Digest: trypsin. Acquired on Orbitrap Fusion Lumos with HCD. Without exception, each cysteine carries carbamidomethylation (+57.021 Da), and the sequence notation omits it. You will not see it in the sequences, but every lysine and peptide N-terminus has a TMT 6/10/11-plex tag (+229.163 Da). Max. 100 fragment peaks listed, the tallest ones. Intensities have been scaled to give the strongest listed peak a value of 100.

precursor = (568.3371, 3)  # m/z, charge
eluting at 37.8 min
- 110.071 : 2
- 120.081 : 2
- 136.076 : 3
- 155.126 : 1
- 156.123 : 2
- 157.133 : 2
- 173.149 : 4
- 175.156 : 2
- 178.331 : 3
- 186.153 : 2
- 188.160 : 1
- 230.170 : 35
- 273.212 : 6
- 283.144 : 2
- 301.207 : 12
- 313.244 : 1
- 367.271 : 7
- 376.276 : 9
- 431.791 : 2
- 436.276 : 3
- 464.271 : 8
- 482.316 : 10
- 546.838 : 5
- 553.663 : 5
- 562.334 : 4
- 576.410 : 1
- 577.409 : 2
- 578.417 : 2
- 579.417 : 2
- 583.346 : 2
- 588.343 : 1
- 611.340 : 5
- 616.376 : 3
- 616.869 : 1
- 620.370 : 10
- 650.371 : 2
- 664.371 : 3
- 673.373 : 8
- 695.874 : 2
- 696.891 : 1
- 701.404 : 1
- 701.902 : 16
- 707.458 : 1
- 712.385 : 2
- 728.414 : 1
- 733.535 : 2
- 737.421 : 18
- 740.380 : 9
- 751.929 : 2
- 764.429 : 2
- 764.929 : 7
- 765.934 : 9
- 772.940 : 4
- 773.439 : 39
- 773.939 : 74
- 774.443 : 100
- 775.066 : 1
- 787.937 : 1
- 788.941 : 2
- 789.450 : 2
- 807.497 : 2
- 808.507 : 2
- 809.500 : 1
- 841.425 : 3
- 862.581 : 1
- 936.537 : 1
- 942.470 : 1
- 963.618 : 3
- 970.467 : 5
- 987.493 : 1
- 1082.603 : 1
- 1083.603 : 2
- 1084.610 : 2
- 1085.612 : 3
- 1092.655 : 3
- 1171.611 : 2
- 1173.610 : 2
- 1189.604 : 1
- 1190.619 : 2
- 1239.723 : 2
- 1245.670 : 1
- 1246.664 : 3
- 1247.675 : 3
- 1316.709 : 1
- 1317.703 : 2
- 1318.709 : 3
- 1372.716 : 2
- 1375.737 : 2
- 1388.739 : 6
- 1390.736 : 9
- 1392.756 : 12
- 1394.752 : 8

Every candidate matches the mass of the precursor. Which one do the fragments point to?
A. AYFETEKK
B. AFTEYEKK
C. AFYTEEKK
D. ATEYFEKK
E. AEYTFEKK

A - AYFETEKK.

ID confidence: near certain, 99%
Labelled peaks:
376.28	y1
733.54	y2
367.27	y2^2
862.58	y3
431.79	y3^2
963.62	y4
482.32	y4^2
1092.66	y5
546.84	y5^2
1239.72	y6
620.37	y6^2
701.90	y7^2
301.21	b1
464.27	b2
611.34	b3
740.38	b4
841.43	b5
970.47	b6
664.37	b7^2
273.21	a1
436.28	a2
583.35	a3
712.39	a4
562.33	parent-H2O^3
120.08	imm F
136.08	imm Y
230.17	tag ion